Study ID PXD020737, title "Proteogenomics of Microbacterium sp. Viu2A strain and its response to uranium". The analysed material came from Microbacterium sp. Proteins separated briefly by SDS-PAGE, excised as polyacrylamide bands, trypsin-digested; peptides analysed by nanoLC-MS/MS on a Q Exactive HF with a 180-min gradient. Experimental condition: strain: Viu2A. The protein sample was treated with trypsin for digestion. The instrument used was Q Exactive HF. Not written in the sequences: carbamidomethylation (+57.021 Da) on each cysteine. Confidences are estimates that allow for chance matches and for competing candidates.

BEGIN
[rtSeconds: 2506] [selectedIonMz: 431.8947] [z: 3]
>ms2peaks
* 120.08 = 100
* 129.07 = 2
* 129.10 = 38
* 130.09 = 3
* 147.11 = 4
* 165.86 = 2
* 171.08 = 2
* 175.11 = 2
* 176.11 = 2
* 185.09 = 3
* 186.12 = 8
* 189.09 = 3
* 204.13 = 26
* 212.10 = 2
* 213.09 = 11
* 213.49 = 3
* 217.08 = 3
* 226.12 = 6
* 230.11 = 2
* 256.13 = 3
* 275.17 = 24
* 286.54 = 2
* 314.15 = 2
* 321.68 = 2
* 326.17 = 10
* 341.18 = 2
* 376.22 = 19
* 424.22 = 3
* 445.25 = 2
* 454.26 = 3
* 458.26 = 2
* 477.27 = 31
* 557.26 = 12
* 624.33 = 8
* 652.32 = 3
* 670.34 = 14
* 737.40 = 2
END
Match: TDKPDLFTTAGK
Confidence: 99%
Also possible: none
Modifications: none | Order not fixed by the main ion series: T1-D2, K3-D5
Matched peaks: 147.11 y(1); 204.13 y(2); 275.17 y(3); 376.22 y(4); 477.27 y(5); 624.33 y(6); 217.08 b(2); 557.26 b(5); 670.34 b(6); 129.10 y(1)-H2O; 130.09 y(1)-NH3; 186.12 y(2)-H2O; 424.22 b(4)-H2O; 652.32 b(6)-H2O; 189.09 a(2); 129.07 int(AG); 185.09 int(PD-CO); 212.10 int(TAG-H2O); 213.09 int(PD); 230.11 int(TAG); 326.17 int(PDL); 341.18 int(DKP); 454.26 int(KPDL); 120.08 Imm-F